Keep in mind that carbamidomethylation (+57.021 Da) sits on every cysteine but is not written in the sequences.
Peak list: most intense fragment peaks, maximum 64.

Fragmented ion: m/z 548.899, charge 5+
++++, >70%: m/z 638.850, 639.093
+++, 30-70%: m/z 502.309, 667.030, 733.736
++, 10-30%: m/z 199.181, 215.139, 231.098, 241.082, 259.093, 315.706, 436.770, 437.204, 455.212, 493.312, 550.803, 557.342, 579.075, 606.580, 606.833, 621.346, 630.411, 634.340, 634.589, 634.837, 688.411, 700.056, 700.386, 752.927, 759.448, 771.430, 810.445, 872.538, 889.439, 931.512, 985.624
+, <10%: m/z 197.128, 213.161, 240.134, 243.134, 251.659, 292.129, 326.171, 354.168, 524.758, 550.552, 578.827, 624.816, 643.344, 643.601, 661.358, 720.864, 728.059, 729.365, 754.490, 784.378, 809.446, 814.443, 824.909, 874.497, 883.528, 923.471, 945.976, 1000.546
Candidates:
1) GLEEITVHNKDEVYQILEKGAAKR	99%
Modified residues: none | Formula: C120H198N34O39 | Calculated mass: 2739.4555 Da | Cleavages seen: 16 of 23 | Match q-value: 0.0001 | From protein: Kinesin-like protein KIF11 (KIF11, P52732) | Residues the ladder does not order: G1-E3, V13-Y14, G20-R24
Peak labels: {"197.128": "internal-IT-H2O", "215.139": "internal-IT", "231.098": "internal-EE-CO", "241.082": "internal-EE-H2O", "243.134": "internal-LE", "251.659": "y5^2", "259.093": "internal-EE", "292.129": "internal-YQ", "315.706": "y6^2", "436.770": "y8^2", "493.312": "y9^2", "502.309": "y5", "557.342": "y10^2", "621.346": "y16^3", "630.411": "y6", "661.358": "b17^3", "667.030": "y17^3", "688.411": "y12^2", "700.056": "y18^3", "700.386": "y18^3+i", "733.736": "y19^3", "752.927": "y13^2", "759.448": "y7", "771.430": "y20^3", "810.445": "y14^2", "814.443": "y21^3", "872.538": "y8", "874.497": "y15^2", "931.512": "y16^2", "985.624": "y9"}

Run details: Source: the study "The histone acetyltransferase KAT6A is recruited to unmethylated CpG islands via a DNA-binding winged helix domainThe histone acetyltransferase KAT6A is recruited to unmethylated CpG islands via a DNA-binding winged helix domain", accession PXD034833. The biological source of the sample is Homo sapiens. Experimental condition: strain: HEK293; material: cells; extract: FLAG immunoprecipitation. Digestion of the proteins employed trypsin. Fragment spectra were generated by HCD and measured on Q Exactive HF.